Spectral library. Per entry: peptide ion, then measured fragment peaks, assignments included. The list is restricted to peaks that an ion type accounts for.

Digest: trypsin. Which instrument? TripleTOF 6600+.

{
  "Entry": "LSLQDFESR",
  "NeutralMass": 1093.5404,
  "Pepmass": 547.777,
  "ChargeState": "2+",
  "mz": [120.082, 173.130, 175.118, 201.126, 242.152, 262.150, 296.198, 357.176, 391.184, 439.205, 442.267, 538.264, 538.776, 653.289, 763.347, 764.324, 781.350, 877.412, 894.432, 963.460, 964.439, 981.465, 1094.553],
  "abundance": [5.2, 25.8, 5.2, 42.3, 13.1, 13.0, 20.8, 4.4, 21.4, 10.4, 6.2, 42.9, 3.5, 69.3, 2.6, 7.9, 100.0, 3.5, 96.1, 5.2, 12.2, 72.9, 68.6],
  "ann": ["imm. F", "a2", "y1", "b2", "LQ internal", "y2", "b3-H2O", "LQD internal", "y6^2", "y7-NH3^2", "b4", "y4", "precursor-H2O^2", "y5", "y6-H2O", "y6-NH3", "y6", "y7-NH3", "y7", "y8-H2O", "y8-NH3", "y8", "precursor"]
}
Certainty: 99%

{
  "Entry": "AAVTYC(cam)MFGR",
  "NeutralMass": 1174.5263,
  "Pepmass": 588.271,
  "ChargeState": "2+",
  "mz": [136.075, 143.081, 173.127, 201.122, 232.138, 242.148, 272.162, 325.182, 343.200, 467.696, 488.247, 510.248, 579.270, 670.282, 833.341, 934.391, 944.391, 1033.468],
  "abundance": [9.9, 17.7, 5.9, 5.9, 9.8, 11.8, 3.9, 7.1, 11.8, 9.8, 8.3, 23.0, 11.8, 51.5, 73.5, 100.0, 5.9, 19.7],
  "ann": ["imm. Y", "b2", "VT-CO internal", "VT internal", "y2", "b3", "AVT internal", "b4-H2O", "b4", "y7^2", "b5-H2O", "y4", "precursor-H2O^2", "y5", "y6", "y7", "b8", "y8"]
}
Certainty: 99%

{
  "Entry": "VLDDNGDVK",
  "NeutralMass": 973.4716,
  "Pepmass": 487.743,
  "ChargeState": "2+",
  "mz": [185.168, 246.184, 647.289, 729.313, 762.327, 828.377, 875.421],
  "abundance": [52.8, 6.2, 9.3, 6.2, 100.0, 3.1, 21.9],
  "ann": ["a2", "y2", "y6", "b7", "y7", "b8", "y8"]
}
Certainty: 98%